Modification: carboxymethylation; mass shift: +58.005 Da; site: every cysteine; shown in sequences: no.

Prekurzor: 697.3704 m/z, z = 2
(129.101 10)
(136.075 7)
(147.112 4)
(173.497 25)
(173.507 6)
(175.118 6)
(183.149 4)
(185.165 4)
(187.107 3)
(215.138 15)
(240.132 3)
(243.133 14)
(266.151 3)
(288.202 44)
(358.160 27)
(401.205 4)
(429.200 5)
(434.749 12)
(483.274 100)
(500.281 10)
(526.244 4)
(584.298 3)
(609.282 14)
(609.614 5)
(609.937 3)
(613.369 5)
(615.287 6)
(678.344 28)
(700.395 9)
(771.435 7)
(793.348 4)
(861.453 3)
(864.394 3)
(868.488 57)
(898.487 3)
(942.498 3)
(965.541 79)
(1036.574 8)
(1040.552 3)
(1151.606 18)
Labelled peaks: 175.118 is y1 +R; 288.202 is y2 +L; 500.281 is y4 +PD; 613.369 is y5 +L; 700.395 is y6 +S; 771.435 is y7 +A; 868.488 is y8 +P; 434.749 is y8++; 965.541 is y9 +P; 483.274 is y9++; 1036.574 is y10 +A; 1151.606 is y11 +D; 243.133 is b2 +LE; 358.160 is b3 +D; 429.200 is b4 +A; 526.244 is b5 +P; 215.138 is a2; 401.205 is a4; 266.151 is int APP
Likeliest peptide: LEDAPPASLPDLR
Probability correct: 99%
Modifications: none
Calculated monoisotopic mass: 1392.7249 Da
Explained intensity: 75%
Bond coverage: 10 of 12
Observed mass: 1392.726 Da
Order taken from the database: L1-E2, P10-D11

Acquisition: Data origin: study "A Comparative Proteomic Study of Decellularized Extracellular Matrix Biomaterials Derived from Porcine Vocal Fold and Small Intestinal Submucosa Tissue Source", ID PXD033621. This one is from Sus scrofa. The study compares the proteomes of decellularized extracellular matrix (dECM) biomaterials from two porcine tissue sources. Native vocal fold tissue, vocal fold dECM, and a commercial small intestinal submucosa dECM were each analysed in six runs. Recorded for this sample: material: vocal fold; treatment: native (not decellularized). Proteins were cut into peptides with trypsin. The instrument was Orbitrap Fusion.